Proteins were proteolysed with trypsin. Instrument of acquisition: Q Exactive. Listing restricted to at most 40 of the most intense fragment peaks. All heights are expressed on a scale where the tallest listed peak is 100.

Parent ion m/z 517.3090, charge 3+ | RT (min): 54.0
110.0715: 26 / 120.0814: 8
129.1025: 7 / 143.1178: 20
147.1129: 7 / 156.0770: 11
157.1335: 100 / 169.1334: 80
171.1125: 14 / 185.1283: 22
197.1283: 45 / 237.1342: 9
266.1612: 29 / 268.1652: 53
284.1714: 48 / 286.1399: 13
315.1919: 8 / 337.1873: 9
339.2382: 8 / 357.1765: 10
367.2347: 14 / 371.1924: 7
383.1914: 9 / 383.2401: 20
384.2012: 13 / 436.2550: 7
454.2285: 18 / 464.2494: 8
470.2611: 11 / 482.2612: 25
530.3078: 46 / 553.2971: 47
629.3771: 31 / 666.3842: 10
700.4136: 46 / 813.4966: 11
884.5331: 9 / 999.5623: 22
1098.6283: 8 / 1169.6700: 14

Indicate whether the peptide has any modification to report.
None to report.

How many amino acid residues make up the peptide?
Residues: 15.

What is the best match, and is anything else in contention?
AIPVAVDALAVFVHK
Match probability: 99%

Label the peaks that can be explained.
Imm-H	110.0715
Imm-F	120.0814
y1-H2O	129.1025
int. VA-CO	143.1178
y1	147.1129
a2	157.1335
int. PV-CO	169.1334
int. VA	171.1125
b2	185.1283
int. PV	197.1283
int. VH	237.1342
y2-H2O	266.1612
int. PVA	268.1652
y2	284.1714
int. AVD	286.1399
y5^2+	315.1919
int. AVDA	357.1765
int. PVAV	367.2347
int. DALA	371.1924
y3	383.2401
int. FVH	384.2012
int. PVAVD	482.2612
y4	530.3078
int. PVAVDA	553.2971
y5	629.3771
b7	666.3842
y6	700.4136
y7	813.4966
y8	884.5331
y9	999.5623
y10	1098.6283
y11	1169.6700